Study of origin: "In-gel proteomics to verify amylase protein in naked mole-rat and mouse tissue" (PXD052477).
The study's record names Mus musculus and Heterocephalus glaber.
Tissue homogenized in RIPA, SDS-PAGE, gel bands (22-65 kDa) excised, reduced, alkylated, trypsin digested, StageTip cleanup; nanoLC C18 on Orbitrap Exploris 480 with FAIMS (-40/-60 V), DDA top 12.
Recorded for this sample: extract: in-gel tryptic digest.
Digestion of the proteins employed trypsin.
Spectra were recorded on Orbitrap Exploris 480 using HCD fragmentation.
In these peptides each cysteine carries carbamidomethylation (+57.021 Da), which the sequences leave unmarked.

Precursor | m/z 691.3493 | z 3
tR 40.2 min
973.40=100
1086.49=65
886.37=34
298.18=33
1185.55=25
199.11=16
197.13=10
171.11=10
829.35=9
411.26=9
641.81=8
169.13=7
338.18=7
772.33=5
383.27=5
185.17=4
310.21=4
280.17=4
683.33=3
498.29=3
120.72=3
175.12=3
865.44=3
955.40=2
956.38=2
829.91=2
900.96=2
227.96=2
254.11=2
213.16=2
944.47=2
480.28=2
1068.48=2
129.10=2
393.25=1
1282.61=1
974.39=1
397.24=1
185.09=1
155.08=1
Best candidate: (ac)-AASAASSEHFEKLHEIFR
Certainty: strong
Mods: acetylation on the N-terminus
Monoisotopic mass: 2071.0123 Da
Mass error: +6.6 ppm
Share of listed intensity explained: 3%
Fragment matches:
y1	175.12
b2	185.09
b3-18	254.11
y13^2	829.91
y14^2	865.44
y15^2	900.96
y16^2	944.47